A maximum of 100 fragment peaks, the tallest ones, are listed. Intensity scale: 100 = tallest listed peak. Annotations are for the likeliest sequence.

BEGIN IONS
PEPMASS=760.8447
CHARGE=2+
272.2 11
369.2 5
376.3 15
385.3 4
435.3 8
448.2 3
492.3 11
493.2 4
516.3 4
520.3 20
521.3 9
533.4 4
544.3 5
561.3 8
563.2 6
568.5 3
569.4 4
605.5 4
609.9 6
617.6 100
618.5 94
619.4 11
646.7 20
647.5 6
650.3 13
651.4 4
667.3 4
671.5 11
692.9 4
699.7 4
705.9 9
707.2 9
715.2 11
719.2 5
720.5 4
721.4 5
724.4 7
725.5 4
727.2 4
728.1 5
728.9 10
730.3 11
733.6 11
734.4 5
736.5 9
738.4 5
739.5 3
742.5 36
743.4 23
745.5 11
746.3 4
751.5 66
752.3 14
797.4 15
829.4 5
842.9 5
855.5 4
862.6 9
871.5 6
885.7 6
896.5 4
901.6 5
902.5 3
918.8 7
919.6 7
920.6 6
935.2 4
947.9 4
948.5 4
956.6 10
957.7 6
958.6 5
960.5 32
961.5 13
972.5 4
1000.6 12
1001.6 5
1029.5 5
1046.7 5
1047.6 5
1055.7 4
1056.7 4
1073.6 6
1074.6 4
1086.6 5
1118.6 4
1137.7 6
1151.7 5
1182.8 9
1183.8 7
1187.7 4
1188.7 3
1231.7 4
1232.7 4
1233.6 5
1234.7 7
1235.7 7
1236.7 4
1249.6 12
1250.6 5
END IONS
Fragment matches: 272.2 y2+, 435.3 y3+, 492.3 y4+, 563.2 y5+, 650.3 y6+, 797.4 y7+, 960.5 y8+, 1073.6 y9+, 448.2 b4+, 561.3 b5+, 724.4 b6+, 871.5 b7+, 1029.5 b9+, 1086.6 b10+, 1249.6 b11+, 544.3 b5-NH3+, 533.4 a5+, 751.5 precursor-H2O++, 493.2 y4+ iso1, 651.4 y6+ iso1, 725.5 b6+ iso1, 961.5 y8+ iso1, 1074.6 y9+ iso1, 1250.6 b11+ iso1
Sequence: FGENLYM(+15.99)SAGYPR (0.99)
Modified residues: oxidation on M7
Chemical formula: C68H97N17O21S
Theoretical neutral mass: 1519.6766 Da
Source protein: SCP domain-containing protein (CHLRE_06g278209v5, A0A2K3DP73)
Protein positions: 320-332
Organism: Chlamydomonas reinhardtii
Observed mass: 1519.675 Da
Stretches of unproven order: F1-N4, P12-R13

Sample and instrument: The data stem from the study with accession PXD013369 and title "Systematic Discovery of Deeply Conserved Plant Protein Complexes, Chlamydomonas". The sample comes from Chlamydomonas reinhardtii. Native lysis (liquid N2 grinding, freeze-thaw, NP40 buffer, sonication) or CelLytic PN nuclear extraction; SEC (BioSep-SEC-s4000) or mixed-bed ion exchange (PolyWAX-PolyWAX-PolyCAT); trypsin digestion (SP3 or in solution); C18 desalting; 75 min topspeed CID LC-MS/MS on Orbitrap Fusion or Fusion Lumos. Recorded for this sample: run type: fraction series; strain: UTEX 2337 (cell wall-less); material: whole cells; extract: nuclear extract (CelLytic PN kit); method: size exclusion fractionation (BioSep-SEC-s4000), Orbitrap Fusion; fraction: 27. Proteins were digested with trypsin. Fragments were measured at unit resolution, so match them within 0.5 m/z.